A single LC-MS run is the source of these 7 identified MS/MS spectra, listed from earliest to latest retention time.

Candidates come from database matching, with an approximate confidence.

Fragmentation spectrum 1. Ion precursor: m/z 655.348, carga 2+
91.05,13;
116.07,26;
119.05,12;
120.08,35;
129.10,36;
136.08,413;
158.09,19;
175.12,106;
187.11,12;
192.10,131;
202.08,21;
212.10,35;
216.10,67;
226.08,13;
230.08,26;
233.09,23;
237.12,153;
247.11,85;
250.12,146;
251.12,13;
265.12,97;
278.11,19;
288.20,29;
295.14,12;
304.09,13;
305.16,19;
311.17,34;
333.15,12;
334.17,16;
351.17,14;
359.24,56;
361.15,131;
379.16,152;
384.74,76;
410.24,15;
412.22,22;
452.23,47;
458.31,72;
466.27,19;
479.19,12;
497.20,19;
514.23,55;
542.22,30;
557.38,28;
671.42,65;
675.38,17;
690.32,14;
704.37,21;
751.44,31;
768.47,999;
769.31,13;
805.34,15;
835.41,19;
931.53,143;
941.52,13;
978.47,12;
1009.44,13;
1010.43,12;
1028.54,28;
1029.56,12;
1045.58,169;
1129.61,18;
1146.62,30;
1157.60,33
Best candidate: YTNYPNVVALR - 99%
Order not fixed by the main ion series: none
Annotated peaks:
91.05,13 ?;
116.07,26 ?;
119.05,12 ?;
120.08,35 ?;
129.10,36 ?;
136.08,413 imm Y;
158.09,19 y1-NH3;
175.12,106 y1;
187.11,12 ?;
192.10,131 ?;
202.08,21 ?;
212.10,35 int(PN);
216.10,67 int(TN);
226.08,13 ?;
230.08,26 ?;
233.09,23 ?;
237.12,153 a2;
247.11,85 b2-H2O;
250.12,146 int(NY-CO);
251.12,13 ?;
265.12,97 b2;
278.11,19 int(NY);
288.20,29 y2;
295.14,12 ?;
304.09,13 ?;
305.16,19 ?;
311.17,34 int(PNV);
333.15,12 ?;
334.17,16 ?;
351.17,14 a3;
359.24,56 y3;
361.15,131 b3-H2O;
379.16,152 b3;
384.74,76 y7++;
410.24,15 int(PNVV);
412.22,22 ?;
452.23,47 ?;
458.31,72 y4;
466.27,19 y8++;
479.19,12 ?;
497.20,19 ?;
514.23,55 a4;
542.22,30 b4;
557.38,28 y5;
671.42,65 y6;
675.38,17 ?;
690.32,14 ?;
704.37,21 ?;
751.44,31 y7-NH3;
768.47,999 y7;
769.31,13 ?;
805.34,15 ?;
835.41,19 ?;
931.53,143 y8;
941.52,13 ?;
978.47,12 ?;
1009.44,13 ?;
1010.43,12 ?;
1028.54,28 ?;
1029.56,12 ?;
1045.58,169 y9;
1129.61,18 ?;
1146.62,30 y10;
1157.60,33 ?

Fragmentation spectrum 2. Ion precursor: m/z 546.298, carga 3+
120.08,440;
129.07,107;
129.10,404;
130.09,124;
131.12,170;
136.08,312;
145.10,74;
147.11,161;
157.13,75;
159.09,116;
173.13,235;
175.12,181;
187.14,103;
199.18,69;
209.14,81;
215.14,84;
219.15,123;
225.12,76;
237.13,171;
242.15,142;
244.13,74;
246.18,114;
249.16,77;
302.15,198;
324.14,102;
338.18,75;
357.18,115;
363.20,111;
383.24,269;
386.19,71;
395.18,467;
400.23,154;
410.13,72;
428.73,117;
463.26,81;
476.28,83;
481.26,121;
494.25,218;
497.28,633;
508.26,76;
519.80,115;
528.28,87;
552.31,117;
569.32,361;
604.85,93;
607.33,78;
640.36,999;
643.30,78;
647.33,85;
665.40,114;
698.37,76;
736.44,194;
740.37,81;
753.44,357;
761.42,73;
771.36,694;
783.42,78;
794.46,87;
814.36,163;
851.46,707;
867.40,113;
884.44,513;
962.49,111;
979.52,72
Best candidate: AGLDKDGNLIAWHVK - 99%
Order not fixed by the main ion series: K5-N8
Annotated peaks:
120.08,440 ?;
129.07,107 b2;
129.10,404 y1-H2O;
130.09,124 y1-NH3;
131.12,170 ?;
136.08,312 ?;
145.10,74 ?;
147.11,161 y1;
157.13,75 ?;
159.09,116 imm W;
173.13,235 ?;
175.12,181 ?;
187.14,103 ?;
199.18,69 ?;
209.14,81 ?;
215.14,84 ?;
219.15,123 ?;
225.12,76 ?;
237.13,171 ?;
242.15,142 b3;
244.13,74 ?;
246.18,114 y2;
249.16,77 ?;
302.15,198 ?;
324.14,102 ?;
338.18,75 ?;
357.18,115 b4;
363.20,111 ?;
383.24,269 y3;
386.19,71 b8++;
395.18,467 int(AWH);
400.23,154 ?;
410.13,72 ?;
428.73,117 ?;
463.26,81 ?;
476.28,83 ?;
481.26,121 ?;
494.25,218 int(AWHV);
497.28,633 ?;
508.26,76 int(IAWH);
519.80,115 ?;
528.28,87 ?;
552.31,117 ?;
569.32,361 y4;
604.85,93 ?;
607.33,78 ?;
640.36,999 y5;
643.30,78 ?;
647.33,85 ?;
665.40,114 ?;
698.37,76 y12++;
736.44,194 ?;
740.37,81 ?;
753.44,357 y6;
761.42,73 ?;
771.36,694 b8;
783.42,78 y14++;
794.46,87 ?;
814.36,163 ?;
851.46,707 ?;
867.40,113 ?;
884.44,513 b9;
962.49,111 ?;
979.52,72 b10-H2O

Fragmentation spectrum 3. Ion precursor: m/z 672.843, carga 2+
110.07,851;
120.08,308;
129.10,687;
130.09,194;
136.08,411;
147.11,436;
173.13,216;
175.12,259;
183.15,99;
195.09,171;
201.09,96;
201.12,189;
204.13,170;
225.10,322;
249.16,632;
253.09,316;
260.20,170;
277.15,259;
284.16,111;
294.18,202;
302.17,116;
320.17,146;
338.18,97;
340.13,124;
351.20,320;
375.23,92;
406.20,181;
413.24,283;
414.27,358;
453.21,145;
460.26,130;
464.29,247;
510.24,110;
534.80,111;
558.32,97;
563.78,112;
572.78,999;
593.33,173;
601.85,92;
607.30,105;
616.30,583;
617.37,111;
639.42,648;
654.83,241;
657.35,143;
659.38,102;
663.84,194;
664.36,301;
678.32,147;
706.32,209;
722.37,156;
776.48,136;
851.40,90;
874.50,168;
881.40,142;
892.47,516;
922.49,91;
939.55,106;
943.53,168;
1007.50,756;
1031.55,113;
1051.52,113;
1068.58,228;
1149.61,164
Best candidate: ISHDGLEEIGFK - 99%
Order not fixed by the main ion series: none
Annotated peaks:
110.07,851 imm H;
120.08,308 imm F;
129.10,687 y1-H2O;
130.09,194 y1-NH3;
136.08,411 ?;
147.11,436 y1;
173.13,216 a2;
175.12,259 ?;
183.15,99 ?;
195.09,171 ?;
201.09,96 ?;
201.12,189 b2;
204.13,170 ?;
225.10,322 int(SH);
249.16,632 ?;
253.09,316 int(HD);
260.20,170 ?;
277.15,259 y2-NH3;
284.16,111 ?;
294.18,202 y2;
302.17,116 ?;
320.17,146 b3-H2O;
338.18,97 b3;
340.13,124 int(SHD);
351.20,320 y3;
375.23,92 ?;
406.20,181 ?;
413.24,283 ?;
414.27,358 ?;
453.21,145 b4;
460.26,130 ?;
464.29,247 y4;
510.24,110 b5;
534.80,111 ?;
558.32,97 ?;
563.78,112 y10-H2O++;
572.78,999 y10++;
593.33,173 y5;
601.85,92 ?;
607.30,105 y11-H2O++;
616.30,583 y11++;
617.37,111 ?;
639.42,648 ?;
654.83,241 ?;
657.35,143 ?;
659.38,102 ?;
663.84,194 parent-H2O++;
664.36,301 ?;
678.32,147 ?;
706.32,209 ?;
722.37,156 y6;
776.48,136 ?;
851.40,90 ?;
874.50,168 ?;
881.40,142 b8;
892.47,516 y8;
922.49,91 ?;
939.55,106 ?;
943.53,168 ?;
1007.50,756 y9;
1031.55,113 ?;
1051.52,113 ?;
1068.58,228 ?;
1149.61,164 ?

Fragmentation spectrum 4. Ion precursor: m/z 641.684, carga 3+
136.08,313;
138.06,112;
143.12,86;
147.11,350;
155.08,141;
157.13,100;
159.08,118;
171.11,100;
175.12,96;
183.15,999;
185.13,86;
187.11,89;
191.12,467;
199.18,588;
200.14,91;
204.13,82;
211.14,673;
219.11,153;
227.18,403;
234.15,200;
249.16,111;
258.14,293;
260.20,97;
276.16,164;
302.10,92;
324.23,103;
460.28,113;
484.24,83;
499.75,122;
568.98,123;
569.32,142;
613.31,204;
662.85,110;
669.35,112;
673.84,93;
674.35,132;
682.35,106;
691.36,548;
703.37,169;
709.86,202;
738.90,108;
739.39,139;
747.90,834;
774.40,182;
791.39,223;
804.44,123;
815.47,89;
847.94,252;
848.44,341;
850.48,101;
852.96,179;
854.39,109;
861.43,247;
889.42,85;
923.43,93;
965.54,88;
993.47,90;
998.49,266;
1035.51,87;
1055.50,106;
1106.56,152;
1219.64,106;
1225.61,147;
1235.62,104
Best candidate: AFPIIGVGGIHSAQDAIEK - 99%
Order not fixed by the main ion series: A1-F2, G8-I10, A13-D15, A16-I17
Annotated peaks:
136.08,313 ?;
138.06,112 ?;
143.12,86 ?;
147.11,350 y1;
155.08,141 ?;
157.13,100 ?;
159.08,118 ?;
171.11,100 ?;
175.12,96 ?;
183.15,999 ?;
185.13,86 ?;
187.11,89 ?;
191.12,467 a2;
199.18,588 ?;
200.14,91 ?;
204.13,82 ?;
211.14,673 ?;
219.11,153 b2;
227.18,403 ?;
234.15,200 ?;
249.16,111 ?;
258.14,293 y2-H2O;
260.20,97 ?;
276.16,164 y2;
302.10,92 ?;
324.23,103 int(PII);
460.28,113 y4;
484.24,83 ?;
499.75,122 y9++;
568.98,123 y17+++;
569.32,142 y17+++ M+1;
613.31,204 y12++;
662.85,110 y13++;
669.35,112 ?;
673.84,93 ?;
674.35,132 ?;
682.35,106 y14-H2O++;
691.36,548 y14++;
703.37,169 ?;
709.86,202 ?;
738.90,108 y15-H2O++;
739.39,139 y15-NH3++;
747.90,834 y15++;
774.40,182 y7;
791.39,223 ?;
804.44,123 y16++;
815.47,89 ?;
847.94,252 ?;
848.44,341 ?;
850.48,101 ?;
852.96,179 y17++;
854.39,109 ?;
861.43,247 y8;
889.42,85 ?;
923.43,93 ?;
965.54,88 ?;
993.47,90 ?;
998.49,266 y9;
1035.51,87 ?;
1055.50,106 ?;
1106.56,152 ?;
1219.64,106 ?;
1225.61,147 y12;
1235.62,104 ?

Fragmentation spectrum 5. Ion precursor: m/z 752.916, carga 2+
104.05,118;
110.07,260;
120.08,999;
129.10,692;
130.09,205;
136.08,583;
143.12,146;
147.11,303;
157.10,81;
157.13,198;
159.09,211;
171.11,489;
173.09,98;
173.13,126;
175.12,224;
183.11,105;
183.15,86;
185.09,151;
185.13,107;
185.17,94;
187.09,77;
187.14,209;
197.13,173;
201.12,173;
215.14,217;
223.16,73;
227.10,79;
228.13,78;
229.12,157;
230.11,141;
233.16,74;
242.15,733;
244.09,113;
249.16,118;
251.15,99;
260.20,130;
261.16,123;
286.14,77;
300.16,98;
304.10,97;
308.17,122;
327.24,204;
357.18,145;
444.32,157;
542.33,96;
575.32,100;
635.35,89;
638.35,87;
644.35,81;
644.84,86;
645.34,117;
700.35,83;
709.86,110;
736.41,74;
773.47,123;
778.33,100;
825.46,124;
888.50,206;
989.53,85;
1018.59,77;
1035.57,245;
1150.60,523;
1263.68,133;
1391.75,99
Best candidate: IGAIDFDTEVALLK - 99%
Order not fixed by the main ion series: T8-V10, A11-L12
Annotated peaks:
104.05,118 ?;
110.07,260 ?;
120.08,999 imm F;
129.10,692 y1-H2O;
130.09,205 y1-NH3;
136.08,583 ?;
143.12,146 a2;
147.11,303 y1;
157.10,81 ?;
157.13,198 ?;
159.09,211 ?;
171.11,489 b2;
173.09,98 ?;
173.13,126 ?;
175.12,224 ?;
183.11,105 ?;
183.15,86 ?;
185.09,151 ?;
185.13,107 ?;
185.17,94 ?;
187.09,77 ?;
187.14,209 ?;
197.13,173 ?;
201.12,173 ?;
215.14,217 ?;
223.16,73 ?;
227.10,79 ?;
228.13,78 ?;
229.12,157 ?;
230.11,141 ?;
233.16,74 ?;
242.15,733 b3;
244.09,113 ?;
249.16,118 ?;
251.15,99 ?;
260.20,130 y2;
261.16,123 ?;
286.14,77 ?;
300.16,98 int(AID);
304.10,97 ?;
308.17,122 ?;
327.24,204 ?;
357.18,145 int(GAID);
444.32,157 y4;
542.33,96 ?;
575.32,100 ?;
635.35,89 ?;
638.35,87 ?;
644.35,81 ?;
644.84,86 ?;
645.34,117 ?;
700.35,83 ?;
709.86,110 ?;
736.41,74 ?;
773.47,123 y7;
778.33,100 ?;
825.46,124 ?;
888.50,206 y8;
989.53,85 ?;
1018.59,77 ?;
1035.57,245 y9;
1150.60,523 y10;
1263.68,133 y11;
1391.75,99 y13

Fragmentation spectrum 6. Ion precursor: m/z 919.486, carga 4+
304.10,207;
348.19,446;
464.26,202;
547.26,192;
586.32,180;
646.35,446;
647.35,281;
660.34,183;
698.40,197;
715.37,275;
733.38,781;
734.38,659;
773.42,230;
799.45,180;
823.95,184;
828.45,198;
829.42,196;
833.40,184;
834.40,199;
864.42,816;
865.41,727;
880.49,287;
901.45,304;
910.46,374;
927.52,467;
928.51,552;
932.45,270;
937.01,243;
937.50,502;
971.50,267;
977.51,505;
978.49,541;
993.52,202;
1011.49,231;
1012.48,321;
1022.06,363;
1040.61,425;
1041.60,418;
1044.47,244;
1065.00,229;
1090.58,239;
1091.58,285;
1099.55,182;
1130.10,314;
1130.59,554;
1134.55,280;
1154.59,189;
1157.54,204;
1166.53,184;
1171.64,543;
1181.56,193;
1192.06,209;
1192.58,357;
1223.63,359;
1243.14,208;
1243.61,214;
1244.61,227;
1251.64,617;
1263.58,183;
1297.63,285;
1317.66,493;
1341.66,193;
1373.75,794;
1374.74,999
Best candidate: IVKDELTQLM(ox)GGESEGVNLSGKPSVILMSGLQGSGK - 90%
Protein match: Signal recognition particle protein (ffh, A0ABY0UQI5)
Order not fixed by the main ion series: I1-L6, M10-V17, N18-K22, P23-S24, G30-Q32, G33-K36
Annotated peaks:
304.10,207 ?;
348.19,446 y4;
464.26,202 b8++;
547.26,192 ?;
586.32,180 ?;
646.35,446 y7;
647.35,281 ?;
660.34,183 ?;
698.40,197 b6;
715.37,275 y8-H2O;
733.38,781 y8;
734.38,659 ?;
773.42,230 ?;
799.45,180 b7;
823.95,184 ?;
828.45,198 ?;
829.42,196 b24+++;
833.40,184 ?;
834.40,199 ?;
864.42,816 y9;
865.41,727 ?;
880.49,287 ?;
901.45,304 ?;
910.46,374 ?;
927.52,467 b8;
928.51,552 y19-NH3++;
932.45,270 ?;
937.01,243 y19++;
937.50,502 y19++ M+1;
971.50,267 ?;
977.51,505 y10;
978.49,541 ?;
993.52,202 ?;
1011.49,231 ?;
1012.48,321 ?;
1022.06,363 ?;
1040.61,425 b9;
1041.60,418 ?;
1044.47,244 ?;
1065.00,229 ?;
1090.58,239 y11;
1091.58,285 y11 M+1;
1099.55,182 ?;
1130.10,314 ?;
1130.59,554 ?;
1134.55,280 ?;
1154.59,189 ?;
1157.54,204 ?;
1166.53,184 ?;
1171.64,543 y12-H2O;
1181.56,193 ?;
1192.06,209 ?;
1192.58,357 ?;
1223.63,359 ?;
1243.14,208 ?;
1243.61,214 b24++;
1244.61,227 ?;
1251.64,617 ?;
1263.58,183 ?;
1297.63,285 ?;
1317.66,493 ?;
1341.66,193 ?;
1373.75,794 y14;
1374.74,999 ?

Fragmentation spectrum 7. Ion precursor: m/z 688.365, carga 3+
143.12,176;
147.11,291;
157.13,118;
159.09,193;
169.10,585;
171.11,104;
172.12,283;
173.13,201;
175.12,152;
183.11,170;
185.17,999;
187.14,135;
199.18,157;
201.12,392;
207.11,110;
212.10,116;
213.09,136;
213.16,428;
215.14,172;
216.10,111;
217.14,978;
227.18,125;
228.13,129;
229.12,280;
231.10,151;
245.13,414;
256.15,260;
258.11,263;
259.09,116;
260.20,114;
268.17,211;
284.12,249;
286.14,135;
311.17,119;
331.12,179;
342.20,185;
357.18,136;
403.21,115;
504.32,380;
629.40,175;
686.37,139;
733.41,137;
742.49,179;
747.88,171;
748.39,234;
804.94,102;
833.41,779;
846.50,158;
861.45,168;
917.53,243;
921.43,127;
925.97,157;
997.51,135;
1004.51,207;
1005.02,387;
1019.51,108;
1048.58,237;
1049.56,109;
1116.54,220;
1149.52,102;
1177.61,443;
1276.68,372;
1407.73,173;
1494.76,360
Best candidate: IVEGAVSMVEMALEELSKK - 99%
Order not fixed by the main ion series: I1-V2, G4-V6, E10-M11, E14-K18
Annotated peaks:
143.12,176 ?;
147.11,291 y1;
157.13,118 ?;
159.09,193 ?;
169.10,585 ?;
171.11,104 ?;
172.12,283 ?;
173.13,201 ?;
175.12,152 ?;
183.11,170 ?;
185.17,999 a2;
187.14,135 ?;
199.18,157 ?;
201.12,392 ?;
207.11,110 ?;
212.10,116 ?;
213.09,136 ?;
213.16,428 b2;
215.14,172 ?;
216.10,111 ?;
217.14,978 ?;
227.18,125 ?;
228.13,129 int(GAV);
229.12,280 ?;
231.10,151 ?;
245.13,414 ?;
256.15,260 ?;
258.11,263 int(EGA);
259.09,116 ?;
260.20,114 ?;
268.17,211 ?;
284.12,249 ?;
286.14,135 ?;
311.17,119 ?;
331.12,179 ?;
342.20,185 b3;
357.18,136 int(VEGA);
403.21,115 ?;
504.32,380 ?;
629.40,175 ?;
686.37,139 ?;
733.41,137 y6;
742.49,179 ?;
747.88,171 y13++;
748.39,234 ?;
804.94,102 ?;
833.41,779 ?;
846.50,158 y7;
861.45,168 y16++;
917.53,243 y8;
921.43,127 ?;
925.97,157 y17++;
997.51,135 b10-H2O;
1004.51,207 ?;
1005.02,387 ?;
1019.51,108 ?;
1048.58,237 ?;
1049.56,109 ?;
1116.54,220 ?;
1149.52,102 ?;
1177.61,443 y10;
1276.68,372 y11;
1407.73,173 y12;
1494.76,360 y13

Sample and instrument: Taxonomy: Maribacter sp. MAR_2009_72. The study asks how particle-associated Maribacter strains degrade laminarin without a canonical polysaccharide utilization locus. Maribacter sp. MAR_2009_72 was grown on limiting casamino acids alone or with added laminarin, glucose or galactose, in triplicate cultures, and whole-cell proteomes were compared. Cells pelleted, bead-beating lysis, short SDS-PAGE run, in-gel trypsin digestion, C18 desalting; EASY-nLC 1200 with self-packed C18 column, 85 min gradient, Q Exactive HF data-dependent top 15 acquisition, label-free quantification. Sample conditions: strain: MAR_2009_72 (DSM 29384); material: cells; medium: HaHa_100V with 0.3 g/L casamino acids; treatment: galactose; dose: 2 g/L; time: harvest at OD600 0.25. Digestion was done with trypsin. MS/MS on Q Exactive HF, fragmentation by HCD.